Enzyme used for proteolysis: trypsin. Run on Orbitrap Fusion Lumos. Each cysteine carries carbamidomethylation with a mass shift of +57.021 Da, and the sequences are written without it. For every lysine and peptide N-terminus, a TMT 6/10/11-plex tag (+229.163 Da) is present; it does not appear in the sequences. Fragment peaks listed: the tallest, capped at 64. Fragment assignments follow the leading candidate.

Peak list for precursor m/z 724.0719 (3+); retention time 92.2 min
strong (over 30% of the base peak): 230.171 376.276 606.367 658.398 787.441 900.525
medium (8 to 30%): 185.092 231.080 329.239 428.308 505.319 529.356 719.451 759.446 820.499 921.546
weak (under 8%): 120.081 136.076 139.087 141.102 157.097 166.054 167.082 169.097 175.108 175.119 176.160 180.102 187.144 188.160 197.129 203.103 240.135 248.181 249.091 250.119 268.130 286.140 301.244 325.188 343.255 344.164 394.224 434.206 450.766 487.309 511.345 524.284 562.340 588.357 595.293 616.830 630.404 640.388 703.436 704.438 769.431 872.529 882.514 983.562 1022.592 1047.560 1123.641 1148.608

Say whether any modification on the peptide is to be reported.
Yes, the peptide has oxidation on M7.

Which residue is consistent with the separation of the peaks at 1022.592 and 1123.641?
Subtraction gives 101.049, which matches the residue mass of threonine (T) (101.048).

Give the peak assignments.
y1 +K 376.276 | y2 +E 505.319 | y3 +T 606.367 | y4 +I 719.451 | y5 +T 820.499 | y6 +T 921.546 | y7 +T 1022.592 | y8 +T 1123.641 | b1 +V 329.239 | b2 +V 428.308 | b3 +T 529.356 | b4 +E 658.398 | b5 +E 787.441 | b6 +I 900.525 | b7 +M[Oxidation] 1047.560 | b8 +T 1148.608 | y2-H2O 487.309 | y3-H2O 588.357 | b3-H2O 511.345 | b4-H2O 640.388 | b5-H2O 769.431 | b6-H2O 882.514 | b7-CH4SO 983.562 | a1 301.244 | a4 630.404 | a5 759.446 | a6 872.529 | internal TT-CO 175.108 | internal TT-H2O 185.092 | internal TT 203.103 | internal M[Oxidation]T-H2O 231.080 | internal M[Oxidation]T 249.091 | tag ion 230.171

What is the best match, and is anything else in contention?
VVTEEIM[Oxidation]TTTTITEK
P(correct): 99%

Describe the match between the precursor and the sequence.
The calculated m/z is 724.0691, so the error is +3.8 ppm.

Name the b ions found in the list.
b1, b2, b3, b4, b5, b6, b7 and b8.

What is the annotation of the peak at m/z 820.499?
The m/z 820.499 peak is y5, meaning the last 5 residues (TITEK), charge 1+.

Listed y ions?
y1, y2, y3, y4, y5, y6, y7 and y8.